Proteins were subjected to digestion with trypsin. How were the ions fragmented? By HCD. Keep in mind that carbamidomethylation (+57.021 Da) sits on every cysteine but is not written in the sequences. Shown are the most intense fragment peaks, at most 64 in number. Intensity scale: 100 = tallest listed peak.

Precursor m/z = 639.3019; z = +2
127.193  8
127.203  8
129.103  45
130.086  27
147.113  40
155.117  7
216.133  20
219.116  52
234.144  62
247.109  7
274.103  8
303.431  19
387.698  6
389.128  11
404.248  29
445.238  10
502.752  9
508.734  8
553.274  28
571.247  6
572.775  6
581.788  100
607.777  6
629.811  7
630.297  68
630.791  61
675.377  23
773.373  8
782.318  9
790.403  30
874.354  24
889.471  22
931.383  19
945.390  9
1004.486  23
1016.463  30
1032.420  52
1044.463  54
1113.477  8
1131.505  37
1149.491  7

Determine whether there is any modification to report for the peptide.
Yes. Modification list: deamidation on N1.

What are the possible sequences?
N(deam)GTDVDRDGLSK
Probability correct: 99%
Other contenders: nothing close

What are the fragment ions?
mz,ion
129.10,y1-H2O
130.09,y1-NH3
147.11,y1
216.13,y2-H2O
234.14,y2
274.10,b3
389.13,b4
404.25,y4
445.24,y8++
502.75,y9++
553.27,y10++
572.78,y11-H2O++
581.79,y11++
630.30,precursor-H2O++
630.79,precursor-NH3++
675.38,y6
773.37,y7-NH3
790.40,y7
874.35,b8
889.47,y8
931.38,b9
1004.49,y9
1016.46,a10
1044.46,b10
1113.48,b11-H2O
1131.51,b11

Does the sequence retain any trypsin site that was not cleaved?
Uncut after R7; total 1.